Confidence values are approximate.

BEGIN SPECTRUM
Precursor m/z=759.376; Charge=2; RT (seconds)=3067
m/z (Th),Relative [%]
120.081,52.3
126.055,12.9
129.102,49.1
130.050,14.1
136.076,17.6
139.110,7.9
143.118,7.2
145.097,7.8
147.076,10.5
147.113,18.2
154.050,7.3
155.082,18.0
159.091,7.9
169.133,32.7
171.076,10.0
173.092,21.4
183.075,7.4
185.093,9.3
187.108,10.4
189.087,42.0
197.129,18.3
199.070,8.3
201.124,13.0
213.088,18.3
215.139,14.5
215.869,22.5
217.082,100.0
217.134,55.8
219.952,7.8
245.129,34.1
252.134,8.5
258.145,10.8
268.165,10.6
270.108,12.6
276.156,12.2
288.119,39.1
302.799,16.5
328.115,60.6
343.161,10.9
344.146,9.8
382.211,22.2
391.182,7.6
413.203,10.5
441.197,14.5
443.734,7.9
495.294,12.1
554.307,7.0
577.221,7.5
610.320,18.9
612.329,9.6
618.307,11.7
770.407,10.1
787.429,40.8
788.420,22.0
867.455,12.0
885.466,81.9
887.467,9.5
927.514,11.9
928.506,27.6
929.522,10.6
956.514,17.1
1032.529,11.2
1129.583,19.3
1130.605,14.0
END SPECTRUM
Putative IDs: {"SEATPFPGLNIDEK": 0.99}
Modifications: none
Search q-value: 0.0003
Peptide ends: one end was not made by the enzyme
Fragment assignments: 147.11: y1, 276.16: y2, 391.18: y3, 618.31: y5, 788.42: y7, 885.47: y8, 1032.53: y9, 1129.58: y10, 217.08: b2, 288.12: b3, 129.10: y1-H2O, 258.15: y2-H2O, 770.41: y7-H2O, 867.46: y8-H2O, 199.07: b2-H2O, 270.11: b3-H2O, 189.09: a2, 268.17: int. PGL, 343.16: int. NID, 382.21: int. PGLN, 495.29: int. PGLNI, 610.32: int. PGLNID, 120.08: imm(F)

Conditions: Sample details: material: conidial surface peptides (trypsin shaving); medium: potato dextrose agar. The digesting enzyme was trypsin. The measurements were made on Q Exactive HF.